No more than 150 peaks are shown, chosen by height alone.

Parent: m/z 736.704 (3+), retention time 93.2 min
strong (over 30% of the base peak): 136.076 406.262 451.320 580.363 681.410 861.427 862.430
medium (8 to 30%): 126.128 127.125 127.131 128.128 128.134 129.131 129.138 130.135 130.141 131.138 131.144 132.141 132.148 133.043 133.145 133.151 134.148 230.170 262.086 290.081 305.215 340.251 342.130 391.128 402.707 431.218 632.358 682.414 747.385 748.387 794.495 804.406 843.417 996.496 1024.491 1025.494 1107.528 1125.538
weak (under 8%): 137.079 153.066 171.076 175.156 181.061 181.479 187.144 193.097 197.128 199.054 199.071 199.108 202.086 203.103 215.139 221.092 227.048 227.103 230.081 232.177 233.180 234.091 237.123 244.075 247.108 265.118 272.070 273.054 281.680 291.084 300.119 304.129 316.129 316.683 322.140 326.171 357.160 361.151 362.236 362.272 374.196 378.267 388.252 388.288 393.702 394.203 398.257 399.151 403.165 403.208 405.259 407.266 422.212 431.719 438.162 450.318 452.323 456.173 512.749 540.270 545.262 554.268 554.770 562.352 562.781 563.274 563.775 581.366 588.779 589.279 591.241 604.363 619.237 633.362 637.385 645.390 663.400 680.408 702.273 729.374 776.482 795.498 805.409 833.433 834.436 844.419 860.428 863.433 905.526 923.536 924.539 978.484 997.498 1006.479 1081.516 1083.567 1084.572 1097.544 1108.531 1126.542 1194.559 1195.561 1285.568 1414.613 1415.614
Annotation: 451.320 y1 | 580.363 y2 | 681.410 y3 | 794.495 y4 | 923.536 y5 | 1083.567 y6 | 406.262 b1 | 632.358 b3 | 747.385 b4 | 804.406 b5 | 861.427 b6 | 1024.491 b7 | 1125.538 b8 | 1285.568 b9 | 1414.613 b10 | 562.352 y2-H2O | 281.680 y2-H2O^2 | 663.400 y3-H2O | 776.482 y4-H2O | 905.526 y5-H2O | 729.374 b4-H2O | 843.417 b6-H2O | 1006.479 b7-H2O | 1107.528 b8-H2O | 378.267 a1 | 604.363 a3 | 833.433 a6 | 996.496 a7 | 1097.544 a8 | 187.144 internal IT-CO | 193.097 internal GY-CO | 197.128 internal IT-H2O | 199.108 internal PE-CO | 215.139 internal IT | 221.092 internal GY | 227.103 internal PE | 234.091 internal TC(+57.02)-CO | 237.123 internal YT-CO | 244.075 internal TC(+57.02)-H2O | 247.108 internal YT-H2O | 262.086 internal TC(+57.02) | 265.118 internal YT | 272.070 internal C(+57.02)E-H2O | 290.081 internal C(+57.02)E | 304.129 internal GYT-H2O | 322.140 internal GYT | 342.130 internal PED | 391.128 internal TC(+57.02)E | 399.151 internal PEDG | 403.165 internal C(+57.02)EI | 456.173 internal PEDGG | 619.237 internal PEDGGY | 133.043 immonium C(cam) | 136.076 immonium Y | 305.215 cleaved tag | 126.128 tag reporter | 127.125 tag reporter | 127.131 tag reporter | 128.128 tag reporter | 128.134 tag reporter | 129.131 tag reporter | 129.138 tag reporter | 130.135 tag reporter | 130.141 tag reporter | 131.138 tag reporter | 131.144 tag reporter | 132.141 tag reporter | 132.148 tag reporter | 133.145 tag reporter | 133.151 tag reporter | 134.148 tag reporter | 137.079 immonium Y 13C | 291.084 internal C(+57.02)E 13C | 407.266 b1 13C | 452.323 y1 13C | 581.366 y2 13C | 633.362 b3 13C | 682.414 y3 13C | 748.387 b4 13C | 795.498 y4 13C | 805.409 b5 13C | 834.436 a6 13C | 844.419 b6-H2O 13C | 862.430 b6 13C | 863.433 b6 13C2 | 924.539 y5 13C | 997.498 a7 13C | 1025.494 b7 13C | 1084.572 y6 13C | 1108.531 b8-H2O 13C | 1126.542 b8 13C | 1415.614 b10 13C
Possible sequences:
1. (+304.21)-TPEDGGYTC(+57.02)EITEK(+304.21) [0.99]
Intensity explained: 85%
Cleavages seen: 12 of 13
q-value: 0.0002
Measured neutral mass: 2207.090 Da

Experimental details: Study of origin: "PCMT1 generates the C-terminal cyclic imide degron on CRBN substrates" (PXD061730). Species listed for the study: Homo sapiens and Mus musculus. The sample: run type: fraction series; material: hippocampus; tmt channels: wild type and Crbn knockout mice (4 each); fraction: 10. Proteolysis: trypsin. Spectra were recorded on Orbitrap Eclipse using HCD fragmentation.